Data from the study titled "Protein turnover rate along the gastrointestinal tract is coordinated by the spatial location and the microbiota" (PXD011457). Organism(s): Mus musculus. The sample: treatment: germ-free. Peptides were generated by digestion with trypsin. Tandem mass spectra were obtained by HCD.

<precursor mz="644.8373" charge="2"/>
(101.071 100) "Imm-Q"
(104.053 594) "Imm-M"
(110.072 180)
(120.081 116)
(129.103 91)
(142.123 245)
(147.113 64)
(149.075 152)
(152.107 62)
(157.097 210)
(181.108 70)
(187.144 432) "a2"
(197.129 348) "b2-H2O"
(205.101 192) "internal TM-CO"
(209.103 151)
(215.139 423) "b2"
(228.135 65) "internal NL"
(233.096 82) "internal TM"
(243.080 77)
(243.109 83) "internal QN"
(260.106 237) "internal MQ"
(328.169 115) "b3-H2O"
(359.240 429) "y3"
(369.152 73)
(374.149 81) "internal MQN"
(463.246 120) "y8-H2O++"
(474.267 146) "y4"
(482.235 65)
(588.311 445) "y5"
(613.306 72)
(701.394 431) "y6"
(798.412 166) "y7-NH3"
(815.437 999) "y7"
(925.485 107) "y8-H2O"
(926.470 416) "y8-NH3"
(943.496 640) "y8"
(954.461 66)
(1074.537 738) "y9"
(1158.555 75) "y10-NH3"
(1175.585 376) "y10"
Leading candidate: ITMQNLNDRLA (likely, 70%); else LTMQNLNDRLA (long shot, 30%)
Leucine and isoleucine cannot be told apart here.
Observed mass: 1287.660 Da